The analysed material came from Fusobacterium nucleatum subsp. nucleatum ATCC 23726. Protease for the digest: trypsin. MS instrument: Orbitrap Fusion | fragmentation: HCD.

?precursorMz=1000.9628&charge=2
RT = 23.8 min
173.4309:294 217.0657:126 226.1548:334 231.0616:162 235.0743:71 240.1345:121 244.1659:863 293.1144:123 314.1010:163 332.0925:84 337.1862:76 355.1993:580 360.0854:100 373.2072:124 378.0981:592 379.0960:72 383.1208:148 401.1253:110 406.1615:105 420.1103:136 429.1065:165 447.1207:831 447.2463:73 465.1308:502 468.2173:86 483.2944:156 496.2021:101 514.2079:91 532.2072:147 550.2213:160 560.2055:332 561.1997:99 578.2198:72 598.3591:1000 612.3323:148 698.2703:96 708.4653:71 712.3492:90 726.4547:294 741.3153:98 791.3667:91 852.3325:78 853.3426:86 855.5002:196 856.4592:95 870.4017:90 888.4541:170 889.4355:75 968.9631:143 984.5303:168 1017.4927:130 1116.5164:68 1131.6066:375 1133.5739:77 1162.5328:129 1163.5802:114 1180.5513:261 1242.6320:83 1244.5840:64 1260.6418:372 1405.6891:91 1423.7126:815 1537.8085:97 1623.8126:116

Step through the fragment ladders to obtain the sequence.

The precursor ion (m/z 1000.9628, charge 2+) has a neutral mass of 1999.911 Da.

y ladder as read from the C-terminus, with water plus a proton (19.018) as the base:
y2 244.1659: +225.1481 = maybe K + P; order not shown
y3 373.2072: +129.0413 = E
y5 598.3591: +225.1519 = maybe K + P; order not shown
y6 726.4547: +128.0956 = K
y7 855.5002: +129.0455 = E
y8 984.5303: +129.0301 = E
y9 1131.6066: +147.0763 = F
y10 1260.6418: +129.0352 = E
y11 1423.7126: +163.0708 = Y
y13 1623.8126: +200.1000 = maybe L/I + S, or T + V; order not shown
Delta mass, final y ion to intact peptide (MH+): 377.11 = an unassigned stretch

b-ion ladder, read starting at the N-terminus, from a single proton (1.007):
b2 231.0616: +230.0543 = tentatively D + D
b3 378.0981: +147.0365 = M(+15.99)
b4 465.1308: +87.0327 = S
b5 578.2198: +113.0890 = L/I

That gives [gap 230.0543]M(+15.99)SLYEFEEK[gap 225.1519]E[gap 225.1481]; these steps do not settle the rest. Each L may be isoleucine.

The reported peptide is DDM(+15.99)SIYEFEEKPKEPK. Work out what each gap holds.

230.0543: DD, 230.054 by calculation
225.1519: PK, 225.148 by calculation
225.1481: PK, 225.148 by calculation
Its calculated mass is 1999.908 Da, and the precursor gives 1999.911.

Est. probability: 0.99
Ion assignments: y2 +PK (244.1659), y3 +E (373.2072), y5 +PK (598.3591), y6 +K (726.4547), y7 +E (855.5002), y8 +E (984.5303), y9 +F (1131.6066), y10 +E (1260.6418), y11 +Y (1423.7126), y11^2 (712.3492), y13 +SI (1623.8126), b2 +DD (231.0616), b3 +M(+15.99) (378.0981), b4 +S (465.1308), b5 +I (578.2198), y2-H2O (226.1548), y3-H2O (355.1993), y4-H2O (483.2944), y10-H2O (1242.6320), y11-H2O (1405.6891), b3-CH4SO (314.1010), b3-H2O (360.0854), b4-H2O (447.1207), b5-H2O (560.2055), a5 (550.2213), p-CH4SO^2 (968.9631), internal-M(+15.99)S-H2O (217.0657), internal-M(+15.99)S (235.0743), internal-YE (293.1144), internal-EFE (406.1615)